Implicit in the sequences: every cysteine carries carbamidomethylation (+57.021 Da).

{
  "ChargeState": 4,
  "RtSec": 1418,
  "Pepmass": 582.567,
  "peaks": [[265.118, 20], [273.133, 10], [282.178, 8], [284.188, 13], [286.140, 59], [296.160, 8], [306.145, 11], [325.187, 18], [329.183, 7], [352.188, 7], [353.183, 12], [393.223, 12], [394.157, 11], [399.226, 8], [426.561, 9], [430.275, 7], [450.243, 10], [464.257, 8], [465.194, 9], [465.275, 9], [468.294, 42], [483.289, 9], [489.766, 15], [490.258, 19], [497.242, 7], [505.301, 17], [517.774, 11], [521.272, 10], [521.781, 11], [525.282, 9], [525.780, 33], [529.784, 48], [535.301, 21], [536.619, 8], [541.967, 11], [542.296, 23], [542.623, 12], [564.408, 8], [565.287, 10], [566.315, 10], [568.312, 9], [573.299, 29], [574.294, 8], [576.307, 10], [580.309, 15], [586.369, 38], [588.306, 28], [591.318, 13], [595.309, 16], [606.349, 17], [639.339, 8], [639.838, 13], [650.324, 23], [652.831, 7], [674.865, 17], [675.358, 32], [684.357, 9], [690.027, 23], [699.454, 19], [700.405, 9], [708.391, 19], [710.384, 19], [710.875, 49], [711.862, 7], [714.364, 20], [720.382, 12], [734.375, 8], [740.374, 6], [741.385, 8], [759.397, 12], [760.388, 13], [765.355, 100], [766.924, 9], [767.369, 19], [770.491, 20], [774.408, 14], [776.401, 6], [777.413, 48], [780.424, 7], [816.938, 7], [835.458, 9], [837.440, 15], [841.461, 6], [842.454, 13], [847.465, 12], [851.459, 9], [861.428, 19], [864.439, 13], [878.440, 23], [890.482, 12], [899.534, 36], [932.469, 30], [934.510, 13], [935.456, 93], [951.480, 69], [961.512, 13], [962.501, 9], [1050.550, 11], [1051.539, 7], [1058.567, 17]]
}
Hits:
1. QPAAVHALAHAIN[+0.9840]AALGNTGTTVK, 65%
Precursor neutral mass: 2326.239 Da
Interpreted peaks: 329.183: b7-H2O 2+ | 352.188: y7-NH3 2+ | 393.223: int(HALA) | 450.243: b5-NH3 | 489.766: b10-H2O 2+ | 490.258: y15 3+ | 505.301: y5 | 525.282: b11-H2O 2+ | 525.780: b11-NH3 2+ | 536.619: b17 3+ | 565.287: y12-H2O 2+ | 574.294: y12 2+ | 606.349: y6 | 639.339: b13-H2O 2+ | 639.838: b13-NH3 2+ | 674.865: b14-H2O 2+ | 675.358: b7 | 710.384: b15-H2O 2+ | 710.875: b15-NH3 2+ | 720.382: y7 | 759.397: y8-H2O | 760.388: y8-NH3 | 766.924: b16-H2O 2+ | 777.413: y8 | 841.461: b9-H2O | 842.454: b9-NH3 | 890.482: y9 | 961.512: y10 | 1050.550: b11-NH3 | 1051.539: y22 2+

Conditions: In terms of species, the sample is from Myxococcus xanthus. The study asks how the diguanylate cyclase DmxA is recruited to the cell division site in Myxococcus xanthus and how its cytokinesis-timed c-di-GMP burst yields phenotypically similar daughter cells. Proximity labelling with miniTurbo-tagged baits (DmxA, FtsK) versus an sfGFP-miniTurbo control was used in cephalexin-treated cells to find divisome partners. Experimental condition: material: cells; treatment: biotin 100 µM and cephalexin 35 µg/ml; time: 4 h; medium: 1% CTT liquid medium; extract: streptavidin enrichment of biotinylated proteins, on-bead tryptic digest. Proteolytic enzyme: trypsin. Fragment spectra were generated by HCD and measured on Orbitrap Exploris 480.